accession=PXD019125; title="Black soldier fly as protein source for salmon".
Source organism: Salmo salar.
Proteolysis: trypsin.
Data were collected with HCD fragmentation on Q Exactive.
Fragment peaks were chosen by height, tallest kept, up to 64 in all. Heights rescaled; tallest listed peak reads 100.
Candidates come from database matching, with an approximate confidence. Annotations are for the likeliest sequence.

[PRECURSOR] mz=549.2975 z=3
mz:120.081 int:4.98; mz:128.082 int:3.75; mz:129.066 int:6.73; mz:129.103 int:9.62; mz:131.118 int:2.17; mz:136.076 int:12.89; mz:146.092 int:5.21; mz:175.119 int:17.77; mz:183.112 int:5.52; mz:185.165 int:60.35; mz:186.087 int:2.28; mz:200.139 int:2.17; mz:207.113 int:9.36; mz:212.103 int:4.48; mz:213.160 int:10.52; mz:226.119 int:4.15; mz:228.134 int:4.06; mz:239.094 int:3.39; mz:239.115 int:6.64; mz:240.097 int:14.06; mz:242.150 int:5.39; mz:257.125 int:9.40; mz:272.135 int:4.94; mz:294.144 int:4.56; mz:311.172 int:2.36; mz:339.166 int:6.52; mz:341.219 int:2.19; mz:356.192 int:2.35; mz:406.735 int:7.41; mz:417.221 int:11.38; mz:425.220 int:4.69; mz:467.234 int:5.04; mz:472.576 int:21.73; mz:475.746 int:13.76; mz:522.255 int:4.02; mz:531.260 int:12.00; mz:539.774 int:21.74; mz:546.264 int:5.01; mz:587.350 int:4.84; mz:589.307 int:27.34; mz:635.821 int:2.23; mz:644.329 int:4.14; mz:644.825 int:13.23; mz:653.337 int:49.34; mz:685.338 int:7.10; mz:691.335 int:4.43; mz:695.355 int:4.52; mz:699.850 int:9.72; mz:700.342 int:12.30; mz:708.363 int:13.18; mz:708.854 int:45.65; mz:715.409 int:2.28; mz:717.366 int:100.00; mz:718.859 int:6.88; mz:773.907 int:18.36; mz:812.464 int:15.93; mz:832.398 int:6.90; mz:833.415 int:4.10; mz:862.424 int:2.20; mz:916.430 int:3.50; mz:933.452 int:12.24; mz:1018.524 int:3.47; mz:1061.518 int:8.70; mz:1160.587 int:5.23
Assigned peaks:
* 175.119 = y1
* 417.221 = y3
* 546.264 = y4
* 425.220 = y6^2+
* 475.746 = y7^2+
* 539.774 = y8^2+
* 589.307 = y9^2+
* 653.337 = y10^2+
* 717.366 = y11^2+
* 773.907 = y12^2+
* 213.160 = b2
* 341.219 = b3
* 272.135 = y2-NH3
* 685.338 = y5-NH3
* 832.398 = y6-NH3
* 933.452 = y7-NH3
* 467.234 = y7-NH3^2+
* 1061.518 = y8-NH3
* 531.260 = y8-NH3^2+
* 1160.587 = y9-NH3
* 644.329 = y10-H2O^2+
* 644.825 = y10-NH3^2+
* 708.363 = y11-H2O^2+
* 708.854 = y11-NH3^2+
* 185.165 = a2
* 200.139 = internal QV-CO
* 228.134 = internal QV
* 242.150 = internal IQ
* 257.125 = internal QQ
* 356.192 = internal QQV
* 120.081 = F immonium
Candidate: VIQQVQTFREQNR
Estimated probability: 0.99
Could also be: none
Chemical formula: C70H116N24O22
Monoisotopic mass: 1644.8696 Da
Share of listed intensity explained: 70%
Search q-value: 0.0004
Measured neutral mass: 1644.871 Da
Order not shown by the fragments: F8-R9, Q11-N12